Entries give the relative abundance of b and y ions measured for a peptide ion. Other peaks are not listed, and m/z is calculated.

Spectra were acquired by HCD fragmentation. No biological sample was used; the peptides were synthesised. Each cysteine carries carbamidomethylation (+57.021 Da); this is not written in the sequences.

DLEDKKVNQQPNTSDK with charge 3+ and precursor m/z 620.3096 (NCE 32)
147.11; 22 y1 | 229.12; 100 b2 | 331.16; 4 y6 2+ | 358.16; 13 b3 | 450.22; 12 y4
473.19; 9 b4 | 564.26; 4 y5 | 601.28; 9 b5 | 629.82; 5 y11 2+ | 661.32; 13 y6
693.87; 14 y12 2+ | 751.38; 28 y13 2+ | 799.39; 22 b14 2+ | 815.91; 77 y14 2+ | 1258.64; 6 y11

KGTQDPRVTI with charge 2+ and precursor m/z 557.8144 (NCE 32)
132.10; 1 y1 | 186.12; 3 b2 | 233.15; 2 y2 | 287.17; 1 b3 | 392.21; 2 b7 2+
530.26; 43 b5 | 585.37; 100 y5 | 700.40; 2 y6 | 828.46; 2 y7 | 929.51; 4 y8
986.53; 18 y9

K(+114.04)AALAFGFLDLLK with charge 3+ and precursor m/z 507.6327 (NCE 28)
147.11; 7 y1 | 249.66; 1 b4 2+ | 260.20; 4 y2 | 301.20; 2 y5 2+ | 314.18; 2 b2
358.71; 2 b6 2+ | 373.28; 6 y3 | 374.73; 10 y6 2+ | 385.22; 10 b3 | 387.22; 4 b7 2+
403.24; 3 y7 2+ | 460.75; 1 b8 2+ | 476.78; 14 y8 2+ | 488.31; 22 y4 | 498.30; 22 b4
569.34; 100 b5 | 574.81; 1 b10 2+ | 601.39; 49 y5 | 716.41; 16 b6 | 748.46; 30 y6
773.43; 24 b7 | 805.48; 86 y7 | 920.50; 7 b8 | 952.55; 15 y8 | 1023.59; 3 y9
1148.61; 2 b10

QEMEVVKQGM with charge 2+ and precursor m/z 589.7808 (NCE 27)
150.06; 18 y1 | 207.08; 16 y2 | 258.11; 48 b2 | 335.14; 23 y3 | 389.15; 11 b3
461.23; 11 y8 2+ | 463.23; 100 y4 | 515.26; 11 b9 2+ | 518.19; 11 b4 | 562.30; 98 y5
617.26; 11 b5 | 661.37; 68 y6 | 790.41; 45 y7 | 844.42; 5 b7 | 921.45; 61 y8
1050.50; 7 y9

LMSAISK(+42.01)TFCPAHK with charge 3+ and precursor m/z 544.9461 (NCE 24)
147.11; 2 y1 | 245.13; 10 b2 | 284.17; 2 y2 | 332.16; 1 b3 | 380.18; 1 y6 2+
403.20; 1 b4 | 452.26; 7 y4 | 515.76; 3 y8 2+ | 559.28; 13 y9 2+ | 612.29; 5 y5
615.82; 13 y10 2+ | 651.34; 7 y11 2+ | 694.85; 100 y12 2+ | 759.36; 6 y6 | 760.37; 25 y13 2+
860.41; 10 y7 | 1030.51; 3 y8 | 1117.55; 8 y9

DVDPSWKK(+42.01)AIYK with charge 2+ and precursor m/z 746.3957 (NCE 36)
147.11; 45 y1 | 215.10; 59 b2 | 310.18; 62 y2 | 330.13; 24 b3 | 423.26; 11 y3
427.18; 3 b4 | 489.79; 6 y7 2+ | 494.30; 21 y4 | 533.31; 21 y8 2+ | 581.83; 100 y9 2+
639.35; 7 y10 2+ | 664.40; 38 y5 | 792.50; 40 y6 | 978.58; 30 y7 | 998.49; 7 b8
1065.61; 31 y8 | 1069.53; 11 b9 | 1162.66; 36 y9 | 1182.62; 3 b10 | 1277.69; 10 y10

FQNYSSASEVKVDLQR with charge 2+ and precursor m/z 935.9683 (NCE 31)
175.12; 42 y1 | 276.13; 100 b2 | 390.18; 76 b3 | 416.26; 77 y3 | 531.29; 59 y4
553.24; 11 b4 | 630.36; 50 y5 | 659.85; 28 y12 2+ | 741.38; 32 y13 2+ | 758.45; 53 y6
798.40; 59 y14 2+ | 857.52; 44 y7 | 862.43; 14 y15 2+ | 986.56; 14 y8 | 1073.59; 83 y9
1144.63; 37 y10 | 1231.66; 69 y11 | 1318.70; 94 y12 | 1481.76; 17 y13 | 1595.80; 27 y14

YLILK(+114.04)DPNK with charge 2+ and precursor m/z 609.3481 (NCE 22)
147.11; 10 y1 | 261.16; 7 y2 | 277.15; 82 b2 | 358.21; 32 y3 | 390.24; 40 b3
414.73; 4 y6 2+ | 471.27; 50 y7 2+ | 473.24; 21 y4 | 503.32; 11 b4 | 527.82; 8 y8 2+
715.37; 51 y5 | 745.46; 17 b5 | 828.46; 90 y6 | 860.49; 23 b6 | 941.54; 100 y7
1054.63; 5 y8 | 1071.58; 4 b8

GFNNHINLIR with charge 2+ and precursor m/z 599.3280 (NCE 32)
175.12; 56 y1 | 205.10; 20 b2 | 288.20; 17 y2 | 319.14; 10 b3 | 383.24; 37 y6 2+
401.29; 17 y3 | 433.18; 4 b4 | 440.26; 21 y7 2+ | 455.73; 1 b8 2+ | 497.28; 48 y8 2+
515.33; 90 y4 | 570.24; 26 b5 | 570.82; 16 y9 2+ | 628.41; 100 y5 | 683.33; 12 b6
765.47; 53 y6 | 797.37; 7 b7 | 879.52; 27 y7 | 910.45; 10 b8 | 993.56; 23 y8
1023.54; 5 b9

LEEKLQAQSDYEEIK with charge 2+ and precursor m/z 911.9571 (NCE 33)
147.11; 38 y1 | 243.13; 76 b2 | 260.20; 53 y2 | 372.18; 40 b3 | 389.24; 20 y3
500.27; 36 b4 | 518.28; 20 y4 | 571.79; 7 b10 2+ | 613.36; 75 b5 | 653.32; 3 b11 2+
681.35; 51 y5 | 726.37; 36 y12 2+ | 741.41; 36 b6 | 790.89; 33 y13 2+ | 796.37; 17 y6
812.45; 19 b7 | 855.42; 9 y14 2+ | 883.40; 52 y7 | 940.51; 17 b8 | 1011.46; 43 y8
1027.54; 3 b9 | 1082.50; 100 y9 | 1142.57; 15 b10 | 1210.56; 72 y10 | 1305.63; 10 b11
1323.64; 85 y11 | 1434.67; 11 b12 | 1451.74; 8 y12 | 1563.72; 21 b13 | 1580.78; 8 y13
1676.80; 3 b14

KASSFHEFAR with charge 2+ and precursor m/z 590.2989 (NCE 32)
175.12; 20 y1 | 200.14; 15 b2 | 246.16; 7 y2 | 287.17; 6 b3 | 330.17; 13 y5 2+
374.20; 3 b4 | 393.22; 21 y3 | 403.70; 9 y6 2+ | 447.22; 8 y7 2+ | 467.72; 1 b8 2+
490.73; 55 y8 2+ | 503.24; 5 b9 2+ | 521.27; 5 b5 | 522.27; 31 y4 | 526.25; 35 y9 2+
658.33; 6 b6 | 659.33; 56 y5 | 787.37; 7 b7 | 806.39; 28 y6 | 893.43; 36 y7
934.44; 2 b8 | 980.46; 100 y8 | 1005.48; 4 b9 | 1051.50; 86 y9

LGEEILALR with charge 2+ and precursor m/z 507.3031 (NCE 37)
171.11; 34 b2 | 175.12; 30 y1 | 236.67; 1 y4 2+ | 288.20; 11 y2 | 300.16; 14 b3
359.24; 37 y3 | 429.20; 14 b4 | 472.32; 72 y4 | 542.28; 2 b5 | 585.41; 57 y5
714.45; 50 y6 | 843.49; 26 y7 | 900.51; 100 y8

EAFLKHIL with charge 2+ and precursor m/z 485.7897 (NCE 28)
132.10; 30 y1 | 201.09; 64 b2 | 245.19; 60 y2 | 312.22; 11 y5 2+ | 348.16; 34 b3
363.70; 13 b6 2+ | 382.24; 68 y3 | 385.75; 100 y6 2+ | 420.24; 74 b7 2+ | 421.27; 60 y7 2+
461.24; 11 b4 | 510.34; 81 y4 | 589.33; 11 b5 | 623.42; 66 y5 | 726.39; 53 b6
770.49; 77 y6 | 839.48; 23 b7 | 841.53; 11 y7

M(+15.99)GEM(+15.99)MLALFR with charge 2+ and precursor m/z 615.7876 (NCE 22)
175.12; 33 y1 | 205.06; 33 b2 | 322.19; 67 y2 | 334.11; 56 b3 | 435.27; 67 y3
481.14; 22 b4 | 506.31; 100 y4 | 612.18; 22 b5 | 619.39; 67 y5 | 725.27; 33 b6
750.43; 44 y6 | 796.30; 22 b7 | 897.47; 56 y7 | 909.39; 22 b8 | 1026.51; 11 y8
1083.53; 22 y9